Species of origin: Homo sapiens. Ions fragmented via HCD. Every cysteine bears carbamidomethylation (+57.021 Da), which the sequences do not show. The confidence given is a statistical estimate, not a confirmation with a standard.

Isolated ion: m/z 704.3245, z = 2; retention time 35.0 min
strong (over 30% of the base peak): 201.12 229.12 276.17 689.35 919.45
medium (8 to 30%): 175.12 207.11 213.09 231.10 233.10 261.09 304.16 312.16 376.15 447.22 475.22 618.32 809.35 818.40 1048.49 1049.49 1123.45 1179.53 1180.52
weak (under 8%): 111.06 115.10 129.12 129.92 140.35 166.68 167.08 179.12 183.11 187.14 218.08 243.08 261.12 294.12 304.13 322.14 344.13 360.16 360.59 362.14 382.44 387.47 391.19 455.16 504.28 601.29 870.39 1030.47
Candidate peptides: {"VEMETEANLDTR": "confident, 99%"}
PTMs: none; Elemental formula: C56H94N16O24S; Error: -0.2 ppm; Taxon: Homo sapiens; Neutral mass: 1406.634 Da
Peak identities: y1 175.12 | y2 276.17 | y3 391.19 | y4 504.28 | y5 618.32 | y6 689.35 | y7 818.40 | y8 919.45 | y9 1048.49 | y10 1179.53 | b2 229.12 | b3 360.16 | y5-NH3 601.29 | y9-H2O 1030.47 | a2 201.12 | int(ET-H2O) 213.09 | int(ET) 231.10 | int(EM-CO) 233.10 | int(EM-H2O) 243.08 | int(EM) 261.09 | int(MET) 362.14 | y9 iso1 1049.49 | y10 iso1 1180.52